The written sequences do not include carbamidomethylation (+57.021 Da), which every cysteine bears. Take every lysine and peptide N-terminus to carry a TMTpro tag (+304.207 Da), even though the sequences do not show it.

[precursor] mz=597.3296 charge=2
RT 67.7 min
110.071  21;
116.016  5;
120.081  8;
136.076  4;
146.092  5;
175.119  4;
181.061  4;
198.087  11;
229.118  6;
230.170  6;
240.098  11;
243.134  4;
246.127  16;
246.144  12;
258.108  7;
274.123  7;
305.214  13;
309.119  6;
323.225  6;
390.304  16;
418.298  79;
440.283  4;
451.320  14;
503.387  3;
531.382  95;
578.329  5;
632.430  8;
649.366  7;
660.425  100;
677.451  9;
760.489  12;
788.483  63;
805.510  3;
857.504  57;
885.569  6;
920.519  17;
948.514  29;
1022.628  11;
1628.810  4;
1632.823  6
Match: IIEQCLN, 95%
Modified residues: only the fixed ones; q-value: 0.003; From protein: NADH dehydrogenase [ubiquinone] iron-sulfur protein 2, mitochondrial (Ndufs2, Q641Y2); Residues: 343-349; Peptide ends: one end was not made by the enzyme; Residues the ladder does not order: L6-N7
Annotation:
246.144 y2
418.298 b1
531.382 b2
660.425 b3
788.483 b4
948.514 b5
229.118 y2-NH3
390.304 a1
503.387 a2
632.430 a3
760.489 a4
920.519 a5
240.098 internal-EQ-H2O
243.134 internal-IE
246.127 internal-CL-CO
258.108 internal-EQ
274.123 internal-CL
305.214 tag ion

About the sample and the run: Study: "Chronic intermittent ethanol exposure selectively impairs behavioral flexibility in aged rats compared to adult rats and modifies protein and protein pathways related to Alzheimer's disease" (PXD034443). The sample under study is from Rattus norvegicus. The sample: material: hippocampus; time: young adult (8 weeks old at start); tmt mix: ethanol gavage and water gavage rats; fraction: 22. The protease used was trypsin. The experiment used Q Exactive HF as its mass spectrometer.